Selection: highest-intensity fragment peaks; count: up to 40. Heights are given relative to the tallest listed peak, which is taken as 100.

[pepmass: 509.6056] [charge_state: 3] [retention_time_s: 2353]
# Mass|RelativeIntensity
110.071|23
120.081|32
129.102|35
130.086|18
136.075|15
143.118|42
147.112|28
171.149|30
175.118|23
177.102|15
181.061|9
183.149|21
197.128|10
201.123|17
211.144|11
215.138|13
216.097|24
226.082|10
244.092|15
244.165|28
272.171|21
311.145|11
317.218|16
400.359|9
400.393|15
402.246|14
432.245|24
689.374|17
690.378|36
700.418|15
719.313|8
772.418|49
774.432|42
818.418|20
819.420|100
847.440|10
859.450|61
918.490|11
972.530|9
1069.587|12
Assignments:
y1 +K: 147.112
y3 +GL: 317.218
y4 +N[Deamidated]: 432.245
y7 +PDK: 772.418
y8 +S: 859.450
y9 +L: 972.530
y10 +P: 1069.587
b2 +NE: 244.092
y1-18: 129.102
y1-17: 130.086
b2-18: 226.082
a2: 216.097
Potential peptides:
1) NEITPLSPDKN[Deamidated]GLK - confident
PTMs: deamidation on N11
Theoretical neutral mass: 1525.7988 Da
Error: -2.5 ppm
Explained intensity: 33%
Cleavages seen: 8 of 13
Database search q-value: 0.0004
Source protein: Putative cytosolic purine 5-nucleotidase (A0A3Q0KP95)
Measured neutral mass: 1525.795 Da
Stretches of unproven order: N1-E2, I3-T4, P8-K10, G12-L13

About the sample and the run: The sample analysed here came from Schistosoma mansoni. Experimental condition: material: esophageal fragment of adult worm; time: adult, 45 days after mouse infection. Proteins were cut into peptides with trypsin. Measurements were performed with Q Exactive HF as the instrument.